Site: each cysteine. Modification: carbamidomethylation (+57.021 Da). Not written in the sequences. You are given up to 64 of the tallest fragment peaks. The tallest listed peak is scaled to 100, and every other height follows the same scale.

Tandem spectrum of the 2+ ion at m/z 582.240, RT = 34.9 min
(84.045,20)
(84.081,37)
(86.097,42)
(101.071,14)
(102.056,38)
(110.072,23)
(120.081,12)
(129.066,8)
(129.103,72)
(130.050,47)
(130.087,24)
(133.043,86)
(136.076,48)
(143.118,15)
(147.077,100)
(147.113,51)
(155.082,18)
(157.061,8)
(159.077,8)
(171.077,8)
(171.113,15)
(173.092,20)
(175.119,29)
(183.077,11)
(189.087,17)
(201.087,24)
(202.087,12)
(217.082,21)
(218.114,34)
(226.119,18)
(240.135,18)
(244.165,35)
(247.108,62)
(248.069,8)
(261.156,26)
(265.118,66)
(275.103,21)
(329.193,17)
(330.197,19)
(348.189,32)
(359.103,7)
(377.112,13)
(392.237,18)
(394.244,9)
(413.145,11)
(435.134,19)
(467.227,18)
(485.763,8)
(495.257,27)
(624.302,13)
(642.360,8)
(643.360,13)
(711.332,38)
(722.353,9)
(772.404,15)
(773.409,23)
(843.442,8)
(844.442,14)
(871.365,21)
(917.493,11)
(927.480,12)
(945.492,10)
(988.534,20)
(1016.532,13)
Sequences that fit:
#1 EYCSEFSNK: high
PTMs: only the fixed ones; Bonds covered: 7 of 8; Protein: Thioredoxin domain-containing protein (sco-1, Q17557); Neutral mass: 1162.465 Da; Order not shown by the fragments: E1-Y2
Ions assigned: y1 at 147.113, y2 at 261.156, y3 at 348.189, y4 at 495.257, y5 at 624.302, y6 at 711.332, y7 at 871.365, y1-H2O at 129.103, y1-NH3 at 130.087, b2-H2O at 275.103, b3-H2O at 435.134, a1 at 102.056, a2 at 265.118, internal CSE-H2O at 359.103, internal CSE at 377.112, immonium E-H2O at 84.045, immonium K-NH3 at 84.081, immonium F at 120.081, immonium C(cam) at 133.043, immonium Y at 136.076

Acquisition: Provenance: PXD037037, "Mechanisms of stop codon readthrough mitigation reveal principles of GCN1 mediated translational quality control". The study covers Caenorhabditis elegans and Homo sapiens. The proteins were cleaved with trypsin. The peptide ions were fragmented by HCD; the mass spectrometer was Q Exactive HF.